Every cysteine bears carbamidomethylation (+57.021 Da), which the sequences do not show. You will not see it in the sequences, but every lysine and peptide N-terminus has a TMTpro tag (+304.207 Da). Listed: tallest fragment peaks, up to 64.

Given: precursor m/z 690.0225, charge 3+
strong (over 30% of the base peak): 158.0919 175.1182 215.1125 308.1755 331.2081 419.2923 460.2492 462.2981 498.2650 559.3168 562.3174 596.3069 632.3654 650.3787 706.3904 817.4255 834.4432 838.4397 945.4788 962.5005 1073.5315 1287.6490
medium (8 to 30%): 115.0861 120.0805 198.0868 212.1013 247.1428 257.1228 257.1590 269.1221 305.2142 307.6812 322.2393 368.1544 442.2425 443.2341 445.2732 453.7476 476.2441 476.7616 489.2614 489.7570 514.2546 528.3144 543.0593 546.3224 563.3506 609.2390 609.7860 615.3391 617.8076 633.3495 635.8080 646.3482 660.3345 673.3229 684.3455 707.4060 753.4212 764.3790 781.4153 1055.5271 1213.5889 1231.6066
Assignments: nothing assigned
Call: no confident match
Neutral mass: 2067.046 Da

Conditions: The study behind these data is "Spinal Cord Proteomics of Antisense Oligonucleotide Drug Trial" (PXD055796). The sample is from Homo sapiens. Experimental condition: run type: fraction series; material: spinal cord tissue; extract: high-pH reversed-phase peptide fraction; fraction: 62. Protein cleavage by trypsin. MS instrument: Orbitrap Astral | fragmentation: HCD.